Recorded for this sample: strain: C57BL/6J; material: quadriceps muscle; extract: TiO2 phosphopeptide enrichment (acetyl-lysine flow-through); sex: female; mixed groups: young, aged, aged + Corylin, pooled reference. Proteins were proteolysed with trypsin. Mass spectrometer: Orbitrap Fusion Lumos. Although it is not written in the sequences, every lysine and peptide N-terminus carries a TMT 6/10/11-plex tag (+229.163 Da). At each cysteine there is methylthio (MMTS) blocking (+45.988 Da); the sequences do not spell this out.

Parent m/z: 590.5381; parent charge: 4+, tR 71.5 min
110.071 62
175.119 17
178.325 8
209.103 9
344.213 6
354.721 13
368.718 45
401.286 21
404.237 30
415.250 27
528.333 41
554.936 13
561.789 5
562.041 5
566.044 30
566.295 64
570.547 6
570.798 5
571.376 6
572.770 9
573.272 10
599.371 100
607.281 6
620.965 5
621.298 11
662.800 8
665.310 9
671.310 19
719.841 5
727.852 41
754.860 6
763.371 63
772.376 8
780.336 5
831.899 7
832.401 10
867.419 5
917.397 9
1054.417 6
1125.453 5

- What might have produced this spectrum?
  NALAHALQS(ph)ARHDCDLLR
Conf.: 99%

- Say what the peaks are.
  Imm-H (110.071) | y1 (175.119) | internal-AH (209.103) | b1 (344.213) | b5 2+ (368.718) | y3 (401.286) | b6 2+ (404.237) | b2 (415.250) | b3 (528.333) | p-H3PO4 4+ (566.044) | p-H3PO4 4+ 13C (566.295) | a4 (571.376) | y9 2+ (572.770) | y9 2+ 13C (573.272) | b4 (599.371) | y10-H3PO4 2+ (607.281) | y5 (665.310) | y11-H3PO4 2+ (671.310) | y12-H3PO4 2+ (727.852) | y13-H3PO4 2+ (763.371) | y6 (780.336) | y14-H3PO4 2+ (831.899) | y14-H3PO4 2+ 13C (832.401) | y15-H3PO4 2+ (867.419) | y7 (917.397)

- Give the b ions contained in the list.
  b1, b2, b3, b4, b5 and b6.

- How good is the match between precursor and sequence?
  With a calculated m/z of 590.5395, the error comes to -2.4 ppm.

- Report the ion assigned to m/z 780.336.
  m/z 780.336 is due to y6, that is, the last 6 residues (DCDLLR), charge 1+.

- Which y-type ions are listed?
  y1, y3, y5, y6, y7 and y9.